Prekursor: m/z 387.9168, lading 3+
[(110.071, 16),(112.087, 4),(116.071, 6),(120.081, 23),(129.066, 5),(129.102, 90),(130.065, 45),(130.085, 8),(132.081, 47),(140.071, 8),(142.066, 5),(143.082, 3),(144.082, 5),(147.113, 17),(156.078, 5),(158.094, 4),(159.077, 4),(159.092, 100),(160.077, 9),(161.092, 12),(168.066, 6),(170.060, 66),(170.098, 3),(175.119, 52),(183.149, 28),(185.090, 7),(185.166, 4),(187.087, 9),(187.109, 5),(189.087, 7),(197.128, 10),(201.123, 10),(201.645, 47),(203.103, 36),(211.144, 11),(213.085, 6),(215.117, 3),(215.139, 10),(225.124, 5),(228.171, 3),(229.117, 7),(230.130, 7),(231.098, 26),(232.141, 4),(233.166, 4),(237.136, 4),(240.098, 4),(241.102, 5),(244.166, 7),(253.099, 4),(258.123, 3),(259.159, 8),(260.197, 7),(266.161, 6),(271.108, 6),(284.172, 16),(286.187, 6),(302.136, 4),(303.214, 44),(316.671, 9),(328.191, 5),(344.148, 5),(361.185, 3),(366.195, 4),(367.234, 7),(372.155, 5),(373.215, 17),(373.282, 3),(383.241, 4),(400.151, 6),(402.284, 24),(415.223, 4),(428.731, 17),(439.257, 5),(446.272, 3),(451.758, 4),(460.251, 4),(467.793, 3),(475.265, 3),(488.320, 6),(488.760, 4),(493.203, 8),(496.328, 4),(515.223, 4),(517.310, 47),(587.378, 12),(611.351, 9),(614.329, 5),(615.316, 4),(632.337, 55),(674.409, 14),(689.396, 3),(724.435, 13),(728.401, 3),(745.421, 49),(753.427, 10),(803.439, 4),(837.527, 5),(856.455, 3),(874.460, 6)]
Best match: VKPIIDLVHK, probability 90%
Error: +0.4 ppm | Bonds covered: 8 of 9 | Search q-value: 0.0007 | From protein: Nucleoporin NUP188 (NUP188, Q5SRE5) | Protein's organism: Homo sapiens | Order taken from the database: V1-K2
Fragment assignments: 110.071 H immonium, 129.102 y1-H2O, 130.085 y1-NH3, 147.113 y1, 211.144 b2-NH3, 228.171 b2, 266.161 y2-H2O, 284.172 y2, 383.241 y3, 467.793 y8++, 496.328 y4, 611.351 y5, 724.435 y6, 837.527 y7

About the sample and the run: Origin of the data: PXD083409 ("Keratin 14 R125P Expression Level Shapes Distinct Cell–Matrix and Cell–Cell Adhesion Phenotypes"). The specimen is from Homo sapiens. Conditions of this sample: material: integrin adhesion complexes from keratinocytes; time: 72 h culture; extract: DTBP-crosslinked integrin adhesion complex isolation, in-gel trypsin digestion. The proteins underwent trypsin digestion. Spectra were acquired on Q Exactive HF.